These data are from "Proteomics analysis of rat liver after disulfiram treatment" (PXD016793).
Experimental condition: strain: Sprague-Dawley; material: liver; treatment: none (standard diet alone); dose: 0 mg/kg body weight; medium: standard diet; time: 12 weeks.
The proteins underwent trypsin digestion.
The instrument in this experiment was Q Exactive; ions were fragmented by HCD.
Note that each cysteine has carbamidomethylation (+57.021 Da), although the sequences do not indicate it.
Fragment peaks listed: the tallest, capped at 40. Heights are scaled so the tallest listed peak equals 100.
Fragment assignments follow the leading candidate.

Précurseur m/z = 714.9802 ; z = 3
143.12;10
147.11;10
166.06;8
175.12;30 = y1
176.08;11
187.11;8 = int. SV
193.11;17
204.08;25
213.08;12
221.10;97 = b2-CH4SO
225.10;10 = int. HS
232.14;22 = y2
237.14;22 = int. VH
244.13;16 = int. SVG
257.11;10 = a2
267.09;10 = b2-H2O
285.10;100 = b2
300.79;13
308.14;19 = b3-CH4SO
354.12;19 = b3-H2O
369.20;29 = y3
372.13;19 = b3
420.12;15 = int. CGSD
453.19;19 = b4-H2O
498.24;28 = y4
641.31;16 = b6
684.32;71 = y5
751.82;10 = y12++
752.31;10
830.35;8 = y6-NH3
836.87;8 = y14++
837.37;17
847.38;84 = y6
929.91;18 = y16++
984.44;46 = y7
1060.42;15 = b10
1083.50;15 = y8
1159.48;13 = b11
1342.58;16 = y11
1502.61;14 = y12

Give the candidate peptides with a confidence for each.
1. M(+15.99)HSVGICGSDVHYWEHGR (prob. 99%)

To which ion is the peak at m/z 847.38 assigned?
m/z 847.38 is identified as y6, representing the last 6 residues (YWEHGR), charge 1+.

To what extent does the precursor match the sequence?
We calculate m/z 714.9793, so the error is +1.3 ppm.